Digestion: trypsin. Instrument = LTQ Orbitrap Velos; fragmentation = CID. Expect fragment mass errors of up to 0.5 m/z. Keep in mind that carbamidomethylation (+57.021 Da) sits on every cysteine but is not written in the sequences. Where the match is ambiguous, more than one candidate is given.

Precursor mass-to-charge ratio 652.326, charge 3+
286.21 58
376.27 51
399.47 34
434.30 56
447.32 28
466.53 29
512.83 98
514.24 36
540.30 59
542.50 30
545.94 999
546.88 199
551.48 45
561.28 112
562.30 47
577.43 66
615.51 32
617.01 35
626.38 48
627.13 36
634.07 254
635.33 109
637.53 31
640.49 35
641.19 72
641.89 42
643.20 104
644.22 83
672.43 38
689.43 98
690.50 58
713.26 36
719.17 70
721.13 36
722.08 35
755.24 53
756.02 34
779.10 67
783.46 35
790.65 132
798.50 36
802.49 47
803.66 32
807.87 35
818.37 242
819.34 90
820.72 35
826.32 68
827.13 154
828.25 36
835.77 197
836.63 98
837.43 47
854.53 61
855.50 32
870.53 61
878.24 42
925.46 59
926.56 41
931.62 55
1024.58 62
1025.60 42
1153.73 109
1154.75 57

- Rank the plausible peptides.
  - VWLDPNEAVEIQNANSR [99%]

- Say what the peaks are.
  b2	286.21
y3	376.27
y4	447.32
b9(2+)	512.83
y10(2+)	551.48
y5	561.28
y5+i	562.30
b10(2+)	577.43
b11(2+)	634.07
y6-17	672.43
y6	689.43
y14(2+)	779.10
b14(2+)	790.65
y7	802.49
y15(2+)	835.77
b7	854.53
b7+i	855.50
b8	925.46
b8+i	926.56
y8	931.62
b9	1024.58
b9+i	1025.60
b10	1153.73
b10+i	1154.75

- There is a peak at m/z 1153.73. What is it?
  Peak m/z 1153.73 -> b10: the first 10 residues (VWLDPNEAVE), charge 1+.

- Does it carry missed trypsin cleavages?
  No missed sites.

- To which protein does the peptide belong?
  Ribosomal_protein_L19e_-_putative (LINF_060009400, A0A6L0WM87), residues 22 to 38 (other genes whose proteins hold it: 1).

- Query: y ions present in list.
  y3, y4, y5, y6, y7, y8, y10, y14 and y15.